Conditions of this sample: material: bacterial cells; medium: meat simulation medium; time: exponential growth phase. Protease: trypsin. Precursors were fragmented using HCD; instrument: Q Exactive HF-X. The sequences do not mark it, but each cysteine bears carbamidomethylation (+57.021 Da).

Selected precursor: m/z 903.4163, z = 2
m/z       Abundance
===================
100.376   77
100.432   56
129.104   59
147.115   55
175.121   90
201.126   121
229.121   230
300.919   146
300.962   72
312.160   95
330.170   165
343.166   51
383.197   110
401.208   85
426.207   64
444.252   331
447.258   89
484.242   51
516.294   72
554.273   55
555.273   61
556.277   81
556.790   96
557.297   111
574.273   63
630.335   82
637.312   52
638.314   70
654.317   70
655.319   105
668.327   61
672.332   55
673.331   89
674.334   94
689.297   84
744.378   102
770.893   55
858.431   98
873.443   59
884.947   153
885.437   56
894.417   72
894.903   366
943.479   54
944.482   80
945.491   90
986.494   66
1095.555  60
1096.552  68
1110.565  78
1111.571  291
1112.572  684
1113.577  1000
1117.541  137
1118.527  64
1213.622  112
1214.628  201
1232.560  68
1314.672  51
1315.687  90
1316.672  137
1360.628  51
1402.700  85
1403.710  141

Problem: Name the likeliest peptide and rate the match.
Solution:
1) KGEMQDMQNNGNGQVR (99%)

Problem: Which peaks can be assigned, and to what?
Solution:
* 894.90 = p-NH3^2+
* 1117.54 = y10
* 744.38 = y7
* 858.43 = y8
* 175.12 = y1
* 689.30 = b6
* 630.34 = y6
* 556.28 = y5-NH3
* 894.42 = p-H2O^2+
* 1232.56 = y11
* 986.49 = y9
* 574.27 = b5
* 1360.63 = y12

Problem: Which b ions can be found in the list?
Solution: b5 and b6.

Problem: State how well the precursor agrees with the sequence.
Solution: Compared with the calculated m/z (903.4045), the error amounts to +13.1 ppm.

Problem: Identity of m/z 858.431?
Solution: That peak, m/z 858.431, is y8: the last 8 residues (NNGNGQVR), charge 1+.

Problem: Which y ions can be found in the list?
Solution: y1, y6, y7, y8, y9, y10, y11 and y12.